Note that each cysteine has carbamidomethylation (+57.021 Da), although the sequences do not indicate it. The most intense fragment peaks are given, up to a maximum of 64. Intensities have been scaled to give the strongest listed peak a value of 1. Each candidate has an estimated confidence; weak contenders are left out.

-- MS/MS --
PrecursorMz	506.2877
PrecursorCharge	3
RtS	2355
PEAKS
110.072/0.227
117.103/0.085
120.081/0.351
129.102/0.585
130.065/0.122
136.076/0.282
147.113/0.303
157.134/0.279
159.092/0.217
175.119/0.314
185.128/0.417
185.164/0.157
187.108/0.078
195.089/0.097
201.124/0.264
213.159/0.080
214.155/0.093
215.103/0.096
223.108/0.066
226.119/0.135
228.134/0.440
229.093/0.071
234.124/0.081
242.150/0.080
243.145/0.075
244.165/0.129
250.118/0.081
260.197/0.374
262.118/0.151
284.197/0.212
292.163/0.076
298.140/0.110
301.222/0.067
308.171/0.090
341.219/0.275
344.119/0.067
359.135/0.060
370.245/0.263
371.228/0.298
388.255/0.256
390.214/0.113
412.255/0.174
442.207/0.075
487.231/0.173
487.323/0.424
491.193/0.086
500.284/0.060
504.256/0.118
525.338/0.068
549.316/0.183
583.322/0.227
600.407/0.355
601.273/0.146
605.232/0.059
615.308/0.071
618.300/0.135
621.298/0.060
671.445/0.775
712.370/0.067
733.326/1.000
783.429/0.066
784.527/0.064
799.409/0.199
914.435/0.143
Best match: KNFNNDIALVQLK
Estimated probability: 99%
Molecular formula: C68H113N19O20 | Theoretical neutral mass: 1515.8409 Da | Cleavages seen: 11 of 12 | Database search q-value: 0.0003 | Neutral mass: 1515.841 Da
Fragment assignments: 120.08 = imm F | 129.10 = y1-H2O | 147.11 = y1 | 157.13 = internal IA-CO | 185.13 = internal IA | 185.16 = internal LV-CO | 213.16 = internal LV | 214.16 = internal QL-CO | 226.12 = b2-NH3 | 228.13 = internal VQ | 229.09 = internal NN | 234.12 = internal NF-CO | 242.15 = internal QL | 243.15 = b2 | 244.17 = y4(2+) | 260.20 = y2 | 262.12 = internal NF | 284.20 = internal ALV | 341.22 = internal LVQ | 344.12 = internal NND | 370.25 = y3-H2O | 371.23 = y3-NH3 | 388.26 = y3 | 390.21 = b3 | 412.26 = internal ALVQ | 487.23 = b4-NH3 | 487.32 = y4 | 500.28 = precursor-H2O(3+) | 504.26 = b4 | 600.41 = y5 | 601.27 = b5-NH3 | 618.30 = b5 | 671.45 = y6 | 733.33 = b6 | 784.53 = y7

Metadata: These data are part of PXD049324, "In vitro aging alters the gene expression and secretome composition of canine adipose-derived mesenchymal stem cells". Source organism: Canis lupus familiaris. The sample: strain: adipose-derived mesenchymal stem cells; material: secretome (conditioned culture medium); health: healthy donor; medium: serum-free DMEM low glucose, 48 h; extract: TCA/deoxycholate protein precipitation, trypsin digest. The digestion used trypsin. The instrument used was Q Exactive Plus.